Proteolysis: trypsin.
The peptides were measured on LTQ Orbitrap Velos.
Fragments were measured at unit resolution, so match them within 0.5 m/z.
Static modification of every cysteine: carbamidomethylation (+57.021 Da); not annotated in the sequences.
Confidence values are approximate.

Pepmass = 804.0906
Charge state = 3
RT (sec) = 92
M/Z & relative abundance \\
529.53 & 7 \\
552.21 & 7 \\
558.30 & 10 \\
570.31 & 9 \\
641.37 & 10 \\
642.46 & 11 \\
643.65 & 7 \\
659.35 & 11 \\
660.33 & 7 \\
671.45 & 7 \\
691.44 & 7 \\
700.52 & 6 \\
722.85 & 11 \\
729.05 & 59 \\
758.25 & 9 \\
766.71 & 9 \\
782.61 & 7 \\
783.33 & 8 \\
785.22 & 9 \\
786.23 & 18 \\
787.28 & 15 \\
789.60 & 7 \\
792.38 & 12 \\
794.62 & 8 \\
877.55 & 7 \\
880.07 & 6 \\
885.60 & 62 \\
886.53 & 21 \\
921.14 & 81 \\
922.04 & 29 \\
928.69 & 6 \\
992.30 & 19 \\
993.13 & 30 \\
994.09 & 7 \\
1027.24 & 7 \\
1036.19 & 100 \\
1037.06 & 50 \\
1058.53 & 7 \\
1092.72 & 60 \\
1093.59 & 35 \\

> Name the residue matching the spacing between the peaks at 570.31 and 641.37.
The spacing of 71.06 matches alanine (A), whose residue mass is 71.04.

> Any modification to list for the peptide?
Yes, it bears methylation on E5.

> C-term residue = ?
R, arginine.

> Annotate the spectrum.
y6 = 659.35; y9 = 1058.53; y12++ = 700.52; y15++ = 885.60; y16++ = 921.14; y17++ = 992.30; y18++ = 1036.19; y19++ = 1092.72; y19+++ = 729.05; y20+++ = 766.71; b5 = 570.31; b6 = 641.37; b7-H2O = 783.33; y7 or b13++ = 758.25

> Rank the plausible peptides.
LLLSE[Methyl]ACPLILDYHVALDNAR [high, 90%]

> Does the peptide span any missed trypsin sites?
No site was missed.

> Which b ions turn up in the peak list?
b5 and b6.